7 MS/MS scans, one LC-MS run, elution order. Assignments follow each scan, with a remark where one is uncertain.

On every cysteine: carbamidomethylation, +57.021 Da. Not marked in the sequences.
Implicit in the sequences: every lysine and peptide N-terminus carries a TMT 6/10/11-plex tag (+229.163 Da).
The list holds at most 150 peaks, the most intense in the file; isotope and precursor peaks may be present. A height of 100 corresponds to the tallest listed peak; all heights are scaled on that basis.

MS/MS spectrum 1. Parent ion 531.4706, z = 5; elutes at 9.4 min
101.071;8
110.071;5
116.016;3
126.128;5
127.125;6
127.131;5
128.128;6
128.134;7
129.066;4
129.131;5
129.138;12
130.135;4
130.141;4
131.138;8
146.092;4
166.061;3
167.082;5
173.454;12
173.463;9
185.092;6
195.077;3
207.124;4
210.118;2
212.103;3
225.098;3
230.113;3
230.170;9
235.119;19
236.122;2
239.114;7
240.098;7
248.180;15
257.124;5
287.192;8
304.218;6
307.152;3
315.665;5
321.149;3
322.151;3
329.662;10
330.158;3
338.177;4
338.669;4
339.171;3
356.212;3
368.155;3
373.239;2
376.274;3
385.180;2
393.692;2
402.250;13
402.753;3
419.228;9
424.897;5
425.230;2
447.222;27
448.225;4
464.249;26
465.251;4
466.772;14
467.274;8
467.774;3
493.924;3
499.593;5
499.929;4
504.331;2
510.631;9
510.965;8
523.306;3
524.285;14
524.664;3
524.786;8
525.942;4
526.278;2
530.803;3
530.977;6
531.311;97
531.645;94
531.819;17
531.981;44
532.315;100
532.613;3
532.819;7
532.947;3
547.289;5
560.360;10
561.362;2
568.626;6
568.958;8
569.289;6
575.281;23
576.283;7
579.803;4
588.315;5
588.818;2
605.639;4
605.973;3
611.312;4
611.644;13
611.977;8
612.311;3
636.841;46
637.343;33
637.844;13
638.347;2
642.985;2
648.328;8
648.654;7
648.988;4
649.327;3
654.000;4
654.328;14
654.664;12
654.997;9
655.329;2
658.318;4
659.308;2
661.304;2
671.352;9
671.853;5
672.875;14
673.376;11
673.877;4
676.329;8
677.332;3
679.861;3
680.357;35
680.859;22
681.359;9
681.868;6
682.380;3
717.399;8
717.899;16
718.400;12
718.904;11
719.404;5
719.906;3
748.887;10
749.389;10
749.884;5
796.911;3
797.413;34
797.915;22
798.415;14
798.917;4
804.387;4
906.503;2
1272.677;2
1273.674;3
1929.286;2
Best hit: GCQTQQQPHSPQN[+0.9840]ESRPSK (prob. 98%)
Mods: deamidation on N13; Elemental formula: C103[13C]8H179N33[15N]2O38S; Share of listed intensity explained: 44%; Protein's organism: Homo sapiens
Peak identities:
  376.274 y1
  560.360 y3
  402.250 y5 2+
  466.772 y6 2+
  524.285 y7 2+
  588.315 y8 2+
  1272.677 y9
  636.841 y9 2+
  424.897 y9 3+
  680.357 y10 2+
  748.887 y11 2+
  499.593 y11 3+
  797.413 y12 2+
  287.192 b1
  447.222 b2
  575.281 b3
  676.329 b4
  804.387 b5
  579.803 y8-NH3 2+
  671.352 y10-H2O 2+
  658.318 b4-H2O
  659.308 b4-NH3
  419.228 a2
  547.289 a3
  167.082 SP-H2O internal
  185.092 SP internal
  207.124 PH-CO internal
  212.103 QT-H2O internal
  225.098 HS internal
  230.113 QT internal
  235.119 PH internal
  257.124 QQ internal
  322.151 PHS internal
  385.180 QQQ internal
  101.071 imm Q
  110.071 imm H
  230.170 cleaved tag
  126.128 tag reporter
  127.125 tag reporter
  127.131 tag reporter
  128.128 tag reporter
  128.134 tag reporter
  129.131 tag reporter
  129.138 tag reporter
  130.135 tag reporter
  130.141 tag reporter
  131.138 tag reporter
  236.122 PH internal iso1
  402.753 y5 2+ iso1
  425.230 y9 3+ iso1
  448.225 b2 iso1
  467.274 y6 2+ iso1
  467.774 y6 2+ iso2
  499.929 y11 3+ iso1
  524.786 y7 2+ iso1
  561.362 y3 iso1
  576.283 b3 iso1
  588.818 y8 2+ iso1
  637.343 y9 2+ iso1
  637.844 y9 2+ iso2
  638.347 y9 2+ iso3
  671.853 y10-H2O 2+ iso1
  677.332 b4 iso1
  680.859 y10 2+ iso1
  681.359 y10 2+ iso2
  749.389 y11 2+ iso1
  749.884 y11 2+ iso2
  797.915 y12 2+ iso1
  798.415 y12 2+ iso2
  798.917 y12 2+ iso3
  1273.674 y9 iso1

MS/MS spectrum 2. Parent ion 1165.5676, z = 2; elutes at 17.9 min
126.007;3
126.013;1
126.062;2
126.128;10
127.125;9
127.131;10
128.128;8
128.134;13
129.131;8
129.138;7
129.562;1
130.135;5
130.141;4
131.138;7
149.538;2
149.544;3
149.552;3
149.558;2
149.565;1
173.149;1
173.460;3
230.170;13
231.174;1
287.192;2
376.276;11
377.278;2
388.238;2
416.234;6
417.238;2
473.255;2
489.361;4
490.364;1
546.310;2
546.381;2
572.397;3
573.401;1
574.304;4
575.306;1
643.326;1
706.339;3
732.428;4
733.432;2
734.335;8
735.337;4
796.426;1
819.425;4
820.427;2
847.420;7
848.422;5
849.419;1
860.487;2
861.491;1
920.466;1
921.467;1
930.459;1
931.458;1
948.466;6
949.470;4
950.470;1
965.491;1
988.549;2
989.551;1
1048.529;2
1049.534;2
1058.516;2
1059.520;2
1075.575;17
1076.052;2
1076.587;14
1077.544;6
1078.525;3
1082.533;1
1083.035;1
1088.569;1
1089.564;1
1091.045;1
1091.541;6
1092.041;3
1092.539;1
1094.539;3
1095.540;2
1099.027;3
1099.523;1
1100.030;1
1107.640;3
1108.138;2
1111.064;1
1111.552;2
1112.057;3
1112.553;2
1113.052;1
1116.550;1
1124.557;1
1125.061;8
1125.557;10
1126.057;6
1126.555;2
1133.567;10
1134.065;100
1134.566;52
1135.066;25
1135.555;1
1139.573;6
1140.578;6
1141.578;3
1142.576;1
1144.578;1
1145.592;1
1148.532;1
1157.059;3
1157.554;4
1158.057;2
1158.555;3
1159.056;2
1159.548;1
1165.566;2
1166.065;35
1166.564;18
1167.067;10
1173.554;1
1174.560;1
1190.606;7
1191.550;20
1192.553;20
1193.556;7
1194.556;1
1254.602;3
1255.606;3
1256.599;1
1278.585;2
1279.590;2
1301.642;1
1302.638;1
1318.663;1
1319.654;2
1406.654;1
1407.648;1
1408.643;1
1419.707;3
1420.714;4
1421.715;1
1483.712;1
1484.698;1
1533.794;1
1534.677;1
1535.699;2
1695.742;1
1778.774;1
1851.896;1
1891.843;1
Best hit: GEGTCITQN[+0.9840]SQQCM[+15.9949]LK (prob. 99%)
Mods: deamidation on N9 and oxidation on M14; Elemental formula: C88[13C]8H162N24[15N]2O34S3; Share of listed intensity explained: 49%; Protein's organism: Homo sapiens
Peak identities:
  376.276 y1
  489.361 y2
  796.426 y4
  1139.573 y7
  1254.602 y8
  1483.712 y10
  287.192 b1
  416.234 b2
  473.255 b3
  574.304 b4
  734.335 b5
  847.420 b6
  948.466 b7
  1191.550 b9
  1278.585 b10
  1406.654 b11
  572.397 y3-CH4SO
  732.428 y4-CH4SO
  860.487 y5-CH4SO
  988.549 y6-CH4SO
  1075.575 y7-CH4SO
  1190.606 y8-CH4SO
  1318.663 y9-CH4SO
  1419.707 y10-CH4SO
  930.459 b7-H2O
  1058.516 b8-H2O
  388.238 a2
  546.310 a4
  706.339 a5
  819.425 a6
  920.466 a7
  1133.567 p-CH4SO 2+
  1157.059 p-NH3 2+
  1165.566 p 2+
  230.170 cleaved tag
  126.128 tag reporter
  127.125 tag reporter
  127.131 tag reporter
  128.128 tag reporter
  128.134 tag reporter
  129.131 tag reporter
  129.138 tag reporter
  130.135 tag reporter
  130.141 tag reporter
  131.138 tag reporter
  231.174 cleaved tag iso1
  377.278 y1 iso1
  417.238 b2 iso1
  490.364 y2 iso1
  573.401 y3-CH4SO iso1
  575.306 b4 iso1
  733.432 y4-CH4SO iso1
  735.337 b5 iso1
  820.427 a6 iso1
  848.422 b6 iso1
  849.419 b6 iso2
  861.491 y5-CH4SO iso1
  921.467 a7 iso1
  931.458 b7-H2O iso1
  949.470 b7 iso1
  950.470 b7 iso2
  989.551 y6-CH4SO iso1
  1059.520 b8-H2O iso1
  1076.587 y7-CH4SO iso1
  1140.578 y7 iso1
  1141.578 y7 iso2
  1142.576 y7 iso3
  1157.554 p-NH3 2+ iso1
  1158.057 p-NH3 2+ iso2
  1158.555 p-NH3 2+ iso3
  1192.553 b9 iso1
  1193.556 b9 iso2
  1194.556 b9 iso3
  1255.606 y8 iso1
  1256.599 y8 iso2
  1279.590 b10 iso1
  1407.648 b11 iso1
  1408.643 b11 iso2
  1420.714 y10-CH4SO iso1
  1421.715 y10-CH4SO iso2

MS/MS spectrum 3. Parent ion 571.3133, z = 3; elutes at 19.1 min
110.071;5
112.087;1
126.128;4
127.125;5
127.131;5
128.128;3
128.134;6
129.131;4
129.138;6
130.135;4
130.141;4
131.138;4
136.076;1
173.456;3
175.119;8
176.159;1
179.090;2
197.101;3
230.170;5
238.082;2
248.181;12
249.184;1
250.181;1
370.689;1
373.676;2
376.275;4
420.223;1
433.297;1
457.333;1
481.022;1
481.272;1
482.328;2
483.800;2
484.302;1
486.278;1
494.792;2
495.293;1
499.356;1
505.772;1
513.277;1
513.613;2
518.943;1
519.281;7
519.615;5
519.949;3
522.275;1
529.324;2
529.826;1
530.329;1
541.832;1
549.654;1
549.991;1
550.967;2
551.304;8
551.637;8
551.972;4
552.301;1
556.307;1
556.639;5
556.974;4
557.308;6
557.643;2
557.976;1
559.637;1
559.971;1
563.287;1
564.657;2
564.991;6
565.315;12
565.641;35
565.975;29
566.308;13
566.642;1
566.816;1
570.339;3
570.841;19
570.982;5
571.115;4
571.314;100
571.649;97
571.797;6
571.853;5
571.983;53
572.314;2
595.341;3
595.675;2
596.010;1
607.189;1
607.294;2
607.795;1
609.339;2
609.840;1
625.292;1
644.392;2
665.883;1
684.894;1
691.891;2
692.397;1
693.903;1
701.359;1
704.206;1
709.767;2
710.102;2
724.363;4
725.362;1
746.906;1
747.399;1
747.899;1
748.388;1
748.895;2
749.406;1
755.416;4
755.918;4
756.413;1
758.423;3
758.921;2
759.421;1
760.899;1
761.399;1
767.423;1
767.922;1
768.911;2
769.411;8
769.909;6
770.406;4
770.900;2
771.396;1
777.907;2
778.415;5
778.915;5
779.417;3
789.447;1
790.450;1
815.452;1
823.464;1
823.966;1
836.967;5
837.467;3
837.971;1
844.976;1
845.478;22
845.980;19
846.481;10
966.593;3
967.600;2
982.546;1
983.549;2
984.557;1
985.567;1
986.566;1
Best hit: LRPVAAEVYGTER with a sodium ion in place of a proton (+21.982 Da) (unlocalised) (prob. 80%) or another sequence or form (prob. 20%)
Peak identities:
  175.119 y1
  373.676 y6 2+
  607.294 y11 2+
  499.356 b2
  250.181 b2 2+
  966.593 b7
  483.800 b7 2+
  693.903 b11 2+
  769.411 b12 2+
  482.328 b2-NH3
  684.894 b11-H2O 2+
  760.899 b12-NH3 2+
  565.315 p-H2O 3+
  565.641 p-NH3 3+
  571.314 p 3+
  112.087 imm R-NH3
  136.076 imm Y
  230.170 cleaved tag
  126.128 tag reporter
  127.125 tag reporter
  127.131 tag reporter
  128.128 tag reporter
  128.134 tag reporter
  129.131 tag reporter
  129.138 tag reporter
  130.135 tag reporter
  130.141 tag reporter
  131.138 tag reporter
  484.302 b7 2+ iso1
  565.975 p-NH3 3+ iso1
  566.308 p-NH3 3+ iso2
  566.642 p-NH3 3+ iso3
  571.649 p 3+ iso1
  571.983 p 3+ iso2
  572.314 p 3+ iso3
  607.795 y11 2+ iso1
  761.399 b12-NH3 2+ iso1
  769.909 b12 2+ iso1
  770.406 b12 2+ iso2
  967.600 b7 iso1

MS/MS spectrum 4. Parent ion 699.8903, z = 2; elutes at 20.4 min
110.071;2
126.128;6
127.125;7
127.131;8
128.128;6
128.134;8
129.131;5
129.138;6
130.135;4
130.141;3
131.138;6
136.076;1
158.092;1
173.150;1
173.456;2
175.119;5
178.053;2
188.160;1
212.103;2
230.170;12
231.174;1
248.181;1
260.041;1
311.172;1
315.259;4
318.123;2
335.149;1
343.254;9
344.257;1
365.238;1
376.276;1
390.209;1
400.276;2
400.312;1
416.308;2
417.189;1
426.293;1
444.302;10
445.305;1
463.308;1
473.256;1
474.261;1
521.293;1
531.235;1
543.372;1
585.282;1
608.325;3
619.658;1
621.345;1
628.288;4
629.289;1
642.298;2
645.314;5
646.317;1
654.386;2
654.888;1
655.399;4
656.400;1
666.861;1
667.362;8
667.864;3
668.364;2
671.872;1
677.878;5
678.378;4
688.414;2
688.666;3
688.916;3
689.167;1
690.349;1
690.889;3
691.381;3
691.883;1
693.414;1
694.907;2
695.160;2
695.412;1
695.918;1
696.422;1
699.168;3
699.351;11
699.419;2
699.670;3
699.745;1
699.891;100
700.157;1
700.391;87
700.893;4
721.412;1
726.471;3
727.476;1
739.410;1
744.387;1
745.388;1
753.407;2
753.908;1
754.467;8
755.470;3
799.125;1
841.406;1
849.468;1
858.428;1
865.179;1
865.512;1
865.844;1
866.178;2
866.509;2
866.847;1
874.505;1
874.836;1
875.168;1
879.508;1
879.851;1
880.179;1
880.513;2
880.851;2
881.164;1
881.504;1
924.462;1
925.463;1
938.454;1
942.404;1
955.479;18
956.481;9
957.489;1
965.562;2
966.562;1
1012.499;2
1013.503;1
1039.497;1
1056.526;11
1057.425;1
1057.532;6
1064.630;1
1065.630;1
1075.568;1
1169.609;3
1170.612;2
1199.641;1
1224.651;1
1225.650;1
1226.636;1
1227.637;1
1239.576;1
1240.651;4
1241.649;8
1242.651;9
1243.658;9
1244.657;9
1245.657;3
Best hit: LTPNVPNVCR (prob. 99%)
Mods: only the fixed ones; Elemental formula: C57[13C]4H104N17[15N]O17S; Share of listed intensity explained: 70%; Protein's organism: Homo sapiens
Peak identities:
  175.119 y1
  335.149 y2
  645.314 y5
  744.387 y6
  858.428 y7
  955.479 y8
  1056.526 y9
  343.254 b1
  444.302 b2
  655.399 b4
  754.467 b5
  965.562 b7
  1064.630 b8
  1224.651 b9
  158.092 y1-NH3
  318.123 y2-NH3
  417.189 y3-NH3
  531.235 y4-NH3
  628.288 y5-NH3
  841.406 y7-NH3
  938.454 y8-NH3
  1039.497 y9-NH3
  426.293 b2-H2O
  315.259 a1
  416.308 a2
  726.471 a5
  690.889 p-H2O 2+
  691.381 p-NH3 2+
  699.891 p 2+
  212.103 PN internal
  311.172 PNV internal
  230.170 cleaved tag
  126.128 tag reporter
  127.125 tag reporter
  127.131 tag reporter
  128.128 tag reporter
  128.134 tag reporter
  129.131 tag reporter
  129.138 tag reporter
  130.135 tag reporter
  130.141 tag reporter
  131.138 tag reporter
  231.174 cleaved tag iso1
  344.257 b1 iso1
  445.305 b2 iso1
  629.289 y5-NH3 iso1
  646.317 y5 iso1
  656.400 b4 iso1
  691.883 p-NH3 2+ iso1
  700.391 p 2+ iso1
  700.893 p 2+ iso2
  727.476 a5 iso1
  745.388 y6 iso1
  755.470 b5 iso1
  956.481 y8 iso1
  957.489 y8 iso2
  966.562 b7 iso1
  1057.532 y9 iso1
  1065.630 b8 iso1
  1225.650 b9 iso1

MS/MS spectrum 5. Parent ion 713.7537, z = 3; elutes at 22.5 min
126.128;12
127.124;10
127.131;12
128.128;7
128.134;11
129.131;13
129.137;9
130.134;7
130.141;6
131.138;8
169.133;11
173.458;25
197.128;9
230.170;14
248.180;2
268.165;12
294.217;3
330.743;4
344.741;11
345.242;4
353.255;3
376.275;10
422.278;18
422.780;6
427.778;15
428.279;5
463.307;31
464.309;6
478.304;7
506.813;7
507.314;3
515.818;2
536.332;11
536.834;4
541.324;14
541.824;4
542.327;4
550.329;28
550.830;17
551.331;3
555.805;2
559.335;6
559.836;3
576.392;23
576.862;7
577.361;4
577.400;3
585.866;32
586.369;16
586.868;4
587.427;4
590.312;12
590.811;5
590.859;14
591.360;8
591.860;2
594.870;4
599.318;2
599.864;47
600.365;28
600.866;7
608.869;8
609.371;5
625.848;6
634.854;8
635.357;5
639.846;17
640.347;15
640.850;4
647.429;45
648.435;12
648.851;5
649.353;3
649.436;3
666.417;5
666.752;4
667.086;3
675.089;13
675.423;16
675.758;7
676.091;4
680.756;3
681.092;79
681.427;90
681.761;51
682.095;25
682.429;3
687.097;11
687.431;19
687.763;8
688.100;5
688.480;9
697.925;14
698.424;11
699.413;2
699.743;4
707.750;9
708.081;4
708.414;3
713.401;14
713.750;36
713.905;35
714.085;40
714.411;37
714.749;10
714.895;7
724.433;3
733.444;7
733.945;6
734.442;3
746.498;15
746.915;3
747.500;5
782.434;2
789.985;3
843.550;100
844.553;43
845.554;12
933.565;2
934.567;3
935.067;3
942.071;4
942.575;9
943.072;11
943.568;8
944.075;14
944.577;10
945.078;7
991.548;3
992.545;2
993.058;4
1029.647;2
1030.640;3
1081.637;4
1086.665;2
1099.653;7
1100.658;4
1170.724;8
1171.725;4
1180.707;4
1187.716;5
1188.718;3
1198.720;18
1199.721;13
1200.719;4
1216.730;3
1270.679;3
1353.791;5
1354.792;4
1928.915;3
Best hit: KTPS[+79.9663]TGSVPVALSK (prob. 98%)
Mods: phosphorylation on S4; Elemental formula: C84[13C]12H167N19[15N]3O29P; Share of listed intensity explained: 69%; Protein's organism: Homo sapiens
Peak identities:
  376.275 y1
  463.307 y2
  576.392 y3
  647.429 y4
  746.498 y5
  843.550 y6
  422.278 y6 2+
  1029.647 y8
  1086.665 y9
  1187.716 y10
  587.427 b1
  294.217 b1 2+
  688.480 b2
  344.741 b2 2+
  555.805 b6 2+
  599.318 b7 2+
  648.851 b8 2+
  746.915 b10 2+
  782.434 b11 2+
  1353.791 y12-H3PO4
  427.778 b4-H3PO4 2+
  478.304 b5-H3PO4 2+
  506.813 b6-H3PO4 2+
  1099.653 b7-H3PO4
  550.329 b7-H3PO4 2+
  590.312 b7-H2O 2+
  1198.720 b8-H3PO4
  599.864 b8-H3PO4 2+
  639.846 b8-H2O 2+
  697.925 b10-H3PO4 2+
  733.444 b11-H3PO4 2+
  789.985 b12-H3PO4 2+
  681.092 p-H3PO4 3+
  707.750 p-H2O 3+
  713.750 p 3+
  169.133 VP-CO internal
  197.128 VP internal
  268.165 PVA internal
  230.170 cleaved tag
  126.128 tag reporter
  127.124 tag reporter
  127.131 tag reporter
  128.128 tag reporter
  128.134 tag reporter
  129.131 tag reporter
  129.137 tag reporter
  130.134 tag reporter
  130.141 tag reporter
  131.138 tag reporter
  345.242 b2 2+ iso1
  422.780 y6 2+ iso1
  428.279 b4-H3PO4 2+ iso1
  464.309 y2 iso1
  507.314 b6-H3PO4 2+ iso1
  550.830 b7-H3PO4 2+ iso1
  551.331 b7-H3PO4 2+ iso2
  577.400 y3 iso1
  590.811 b7-H2O 2+ iso1
  600.365 b8-H3PO4 2+ iso1
  600.866 b8-H3PO4 2+ iso2
  640.347 b8-H2O 2+ iso1
  640.850 b8-H2O 2+ iso2
  648.435 y4 iso1
  649.353 b8 2+ iso1
  649.436 y4 iso2
  681.427 p-H3PO4 3+ iso1
  681.761 p-H3PO4 3+ iso2
  682.095 p-H3PO4 3+ iso3
  698.424 b10-H3PO4 2+ iso1
  708.081 p-H2O 3+ iso1
  708.414 p-H2O 3+ iso2
  714.085 p 3+ iso1
  733.945 b11-H3PO4 2+ iso1
  734.442 b11-H3PO4 2+ iso2
  747.500 y5 iso1
  844.553 y6 iso1
  845.554 y6 iso2
  1100.658 b7-H3PO4 iso1
  1188.718 y10 iso1
  1199.721 b8-H3PO4 iso1
  1200.719 b8-H3PO4 iso2
  1354.792 y12-H3PO4 iso1

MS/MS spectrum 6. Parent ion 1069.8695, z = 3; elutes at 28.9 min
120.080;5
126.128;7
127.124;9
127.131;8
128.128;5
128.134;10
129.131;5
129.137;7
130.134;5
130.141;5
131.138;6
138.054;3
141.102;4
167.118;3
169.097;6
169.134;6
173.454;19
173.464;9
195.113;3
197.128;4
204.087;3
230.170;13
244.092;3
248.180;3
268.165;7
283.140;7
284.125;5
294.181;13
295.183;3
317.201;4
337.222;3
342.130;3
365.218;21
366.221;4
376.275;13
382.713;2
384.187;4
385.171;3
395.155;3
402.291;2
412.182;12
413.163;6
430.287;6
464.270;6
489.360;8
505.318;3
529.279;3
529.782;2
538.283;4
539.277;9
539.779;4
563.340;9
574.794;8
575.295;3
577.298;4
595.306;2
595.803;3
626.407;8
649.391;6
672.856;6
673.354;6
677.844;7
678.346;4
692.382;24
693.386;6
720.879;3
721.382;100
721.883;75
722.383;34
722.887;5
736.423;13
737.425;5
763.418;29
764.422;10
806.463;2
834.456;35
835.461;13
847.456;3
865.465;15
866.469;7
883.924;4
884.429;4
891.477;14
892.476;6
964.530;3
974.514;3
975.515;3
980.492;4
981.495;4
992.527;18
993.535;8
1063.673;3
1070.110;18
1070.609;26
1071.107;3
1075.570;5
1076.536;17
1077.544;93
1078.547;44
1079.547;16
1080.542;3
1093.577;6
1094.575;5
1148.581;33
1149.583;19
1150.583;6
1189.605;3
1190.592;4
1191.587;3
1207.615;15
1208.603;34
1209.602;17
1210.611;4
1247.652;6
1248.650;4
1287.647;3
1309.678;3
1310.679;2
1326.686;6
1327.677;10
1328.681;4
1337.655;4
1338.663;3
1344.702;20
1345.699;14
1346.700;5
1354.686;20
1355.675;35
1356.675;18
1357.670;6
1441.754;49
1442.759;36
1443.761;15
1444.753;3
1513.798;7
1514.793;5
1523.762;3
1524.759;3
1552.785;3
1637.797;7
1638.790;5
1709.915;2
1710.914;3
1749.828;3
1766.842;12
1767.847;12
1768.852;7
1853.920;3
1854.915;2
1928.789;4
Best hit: SFVEAAGTTNFPAN[+0.9840]EPPVAPDESCLK (prob. 65%) or another sequence or form (prob. 35%)
Peak identities:
  376.275 y1
  489.360 y2
  649.391 y3
  736.423 y4
  865.465 y5
  980.492 y6
  1077.544 y7
  539.277 y7 2+
  1148.581 y8
  574.794 y8 2+
  1247.652 y9
  1344.702 y10
  672.856 y10 2+
  1441.754 y11
  721.382 y11 2+
  1853.920 y15
  317.201 b1
  464.270 b2
  563.340 b3
  692.382 b4
  763.418 b5
  834.456 b6
  891.477 b7
  992.527 b8
  1093.577 b9
  1207.615 b10
  1354.686 b11
  1637.797 b14
  1766.842 b15
  847.456 y5-H2O
  1326.686 y10-H2O
  1327.677 y10-NH3
  1552.785 y12-H2O
  974.514 b8-H2O
  1075.570 b9-H2O
  1189.605 b10-H2O
  1190.592 b10-NH3
  1337.655 b11-NH3
  1749.828 b15-NH3
  806.463 a6
  964.530 a8
  141.102 PA-CO internal
  167.118 PP-CO internal
  169.097 PA internal
  169.134 PV-CO internal
  195.113 PP internal
  197.128 PV internal
  268.165 PVA internal
  284.125 PAN[+0.9840] internal
  294.181 PPV internal
  342.130 N[+0.9840]EP internal
  365.218 PPVA internal
  577.298 PPVAPD internal
  120.080 imm F
  230.170 cleaved tag
  126.128 tag reporter
  127.124 tag reporter
  127.131 tag reporter
  128.128 tag reporter
  128.134 tag reporter
  129.131 tag reporter
  129.137 tag reporter
  130.134 tag reporter
  130.141 tag reporter
  131.138 tag reporter
  295.183 PPV internal iso1
  366.221 PPVA internal iso1
  539.779 y7 2+ iso1
  575.295 y8 2+ iso1
  673.354 y10 2+ iso1
  693.386 b4 iso1
  721.883 y11 2+ iso1
  722.383 y11 2+ iso2
  722.887 y11 2+ iso3
  737.425 y4 iso1
  764.422 b5 iso1
  835.461 b6 iso1
  866.469 y5 iso1
  892.476 b7 iso1
  975.515 b8-H2O iso1
  981.495 y6 iso1
  993.535 b8 iso1
  1078.547 y7 iso1
  1079.547 y7 iso2
  1080.542 y7 iso3
  1094.575 b9 iso1
  1149.583 y8 iso1
  1150.583 y8 iso2
  1191.587 b10-NH3 iso1
  1248.650 y9 iso1
  1328.681 y10-NH3 iso1
  1338.663 b11-NH3 iso1
  1345.699 y10 iso1
  1346.700 y10 iso2
  1442.759 y11 iso1
  1443.761 y11 iso2
  1444.753 y11 iso3
  1638.790 b14 iso1
  1767.847 b15 iso1
  1768.852 b15 iso2
  1854.915 y15 iso1

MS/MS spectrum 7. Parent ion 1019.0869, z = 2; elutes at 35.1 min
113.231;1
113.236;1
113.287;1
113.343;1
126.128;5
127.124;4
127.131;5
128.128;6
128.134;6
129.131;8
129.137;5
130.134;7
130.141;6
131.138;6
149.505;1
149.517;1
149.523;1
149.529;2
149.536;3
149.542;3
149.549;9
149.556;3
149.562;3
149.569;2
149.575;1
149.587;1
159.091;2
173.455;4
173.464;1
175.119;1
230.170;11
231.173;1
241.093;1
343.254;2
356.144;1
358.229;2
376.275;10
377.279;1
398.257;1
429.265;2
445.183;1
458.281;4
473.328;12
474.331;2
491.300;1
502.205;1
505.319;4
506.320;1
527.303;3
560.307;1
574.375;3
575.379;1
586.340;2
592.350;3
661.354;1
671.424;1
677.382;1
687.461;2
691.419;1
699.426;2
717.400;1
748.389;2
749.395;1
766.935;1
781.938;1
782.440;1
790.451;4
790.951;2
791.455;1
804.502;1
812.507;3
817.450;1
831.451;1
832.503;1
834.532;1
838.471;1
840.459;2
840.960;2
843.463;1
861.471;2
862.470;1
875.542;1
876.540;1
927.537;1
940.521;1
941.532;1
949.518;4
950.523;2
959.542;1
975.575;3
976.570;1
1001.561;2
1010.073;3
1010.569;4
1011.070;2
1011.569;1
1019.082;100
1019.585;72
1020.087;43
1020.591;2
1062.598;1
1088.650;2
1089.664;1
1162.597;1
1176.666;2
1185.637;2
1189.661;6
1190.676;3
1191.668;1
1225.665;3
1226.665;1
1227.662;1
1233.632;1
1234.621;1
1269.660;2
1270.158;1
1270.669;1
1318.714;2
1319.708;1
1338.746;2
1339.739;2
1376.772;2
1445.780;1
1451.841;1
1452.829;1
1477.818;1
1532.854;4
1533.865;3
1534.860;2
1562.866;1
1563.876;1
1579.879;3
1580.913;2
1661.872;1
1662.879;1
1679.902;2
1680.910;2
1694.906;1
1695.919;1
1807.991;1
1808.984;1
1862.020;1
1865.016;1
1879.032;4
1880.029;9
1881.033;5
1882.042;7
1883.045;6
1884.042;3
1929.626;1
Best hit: LDQLIYIPLPDEK and a sodium ion in place of a proton (+21.982 Da), position not fixed by the fragments (prob. 90%)
Protein's organism: Homo sapiens
Peak identities:
  376.275 y1
  505.319 y2
  949.518 y6
  1062.598 y7
  1225.665 y8
  1338.746 y9
  1451.841 y10
  1579.879 y11
  790.451 y11 2+
  1694.906 y12
  343.254 b1
  458.281 b2
  586.340 b3
  699.426 b4
  812.507 b5
  975.575 b6
  1088.650 b7
  1532.854 b11
  1661.872 b12
  661.354 y9-NH3 2+
  1562.866 y11-NH3
  781.938 y11-NH3 2+
  671.424 a4
  1010.073 p-H2O 2+
  1010.569 p-NH3 2+
  1019.082 p 2+
  230.170 cleaved tag
  126.128 tag reporter
  127.124 tag reporter
  127.131 tag reporter
  128.128 tag reporter
  128.134 tag reporter
  129.131 tag reporter
  129.137 tag reporter
  130.134 tag reporter
  130.141 tag reporter
  131.138 tag reporter
  231.173 cleaved tag iso1
  377.279 y1 iso1
  506.320 y2 iso1
  782.440 y11-NH3 2+ iso1
  790.951 y11 2+ iso1
  791.455 y11 2+ iso2
  950.523 y6 iso1
  976.570 b6 iso1
  1011.070 p-NH3 2+ iso1
  1011.569 p-NH3 2+ iso2
  1019.585 p 2+ iso1
  1020.087 p 2+ iso2
  1020.591 p 2+ iso3
  1226.665 y8 iso1
  1227.662 y8 iso2
  1339.739 y9 iso1
  1533.865 b11 iso1
  1534.860 b11 iso2
  1563.876 y11-NH3 iso1
  1662.879 b12 iso1
  1695.919 y12 iso1

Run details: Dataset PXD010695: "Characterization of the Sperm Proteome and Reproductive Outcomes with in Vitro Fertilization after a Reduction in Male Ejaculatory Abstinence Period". Taxon: Homo sapiens. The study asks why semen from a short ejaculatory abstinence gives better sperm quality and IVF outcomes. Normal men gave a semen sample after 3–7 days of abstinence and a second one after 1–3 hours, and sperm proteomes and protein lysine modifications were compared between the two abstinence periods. Conditions of this sample: material: sperm from semen; clinical group: normal. Enzyme used for proteolysis: trypsin. The peptide ions were fragmented by HCD; the mass spectrometer was Orbitrap Fusion.